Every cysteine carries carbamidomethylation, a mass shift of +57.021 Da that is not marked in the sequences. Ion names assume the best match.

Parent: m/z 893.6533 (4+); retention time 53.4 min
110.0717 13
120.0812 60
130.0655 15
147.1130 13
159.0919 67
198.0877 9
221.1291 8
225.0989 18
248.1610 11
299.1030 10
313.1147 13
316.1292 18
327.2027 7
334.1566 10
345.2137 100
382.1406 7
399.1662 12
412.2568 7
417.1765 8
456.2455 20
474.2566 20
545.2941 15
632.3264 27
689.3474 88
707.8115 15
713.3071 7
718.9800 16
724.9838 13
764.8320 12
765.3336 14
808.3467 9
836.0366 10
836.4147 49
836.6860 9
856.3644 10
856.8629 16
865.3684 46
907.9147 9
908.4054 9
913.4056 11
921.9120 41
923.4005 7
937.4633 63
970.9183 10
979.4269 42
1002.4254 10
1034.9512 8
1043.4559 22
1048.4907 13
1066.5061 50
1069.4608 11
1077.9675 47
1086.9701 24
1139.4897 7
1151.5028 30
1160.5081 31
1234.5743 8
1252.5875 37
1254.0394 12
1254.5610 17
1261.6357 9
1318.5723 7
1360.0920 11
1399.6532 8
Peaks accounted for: immonium H 110.07, immonium F 120.08, y1+ 147.11, immonium W 159.09, b2+ 225.10, y2+ 248.16, internal WE 316.13, y3-H2O+ 327.20, internal FW 334.16, y3+ 345.21, internal WET-H2O 399.17, internal WET 417.18, y4-H2O+ 456.25, y4+ 474.26, y5+ 545.29, y6+ 632.33, y7+ 689.35, b12++ 707.81, b19+++ 724.98, b13++ 764.83, b13++ isotope 765.33, b14++ 808.35, b21+++ 836.04, y8+ 836.41, b15-H2O++ 856.36, b15-NH3++ 856.86, b15++ 865.37, b16-NH3++ 913.41, b16++ 921.91, y9+ 937.46, b17-NH3++ 970.92, b17++ 979.43, b9+ 1002.43, b18-NH3++ 1034.95, b18++ 1043.46, y10-H2O+ 1048.49, y10+ 1066.51, b19-H2O++ 1077.97, b19++ 1086.97, b10+ 1139.49, b20-H2O++ 1151.50, b20++ 1160.51, y11-H2O+ 1234.57, y11+ 1252.59, y12+ 1399.65
Rank 1: HSYQNSGLDHFQNSNIDQSFWETFGSAEPTK
Reliability: very strong, 99%
Other candidates: nothing close
Molecular formula: C157H219N43O54; Calculated monoisotopic mass: 3570.5713 Da; Share of listed intensity explained: 86%; Backbone bonds with an ion: 22 of 30; From protein: ADP-ribosylation factor GTPase-activating protein 1 (ARFGAP1, Q8N6T3); Protein positions: 309-339; Protein's organism: Homo sapiens

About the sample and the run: The sample comes from Homo sapiens. Fragmentation | HCD.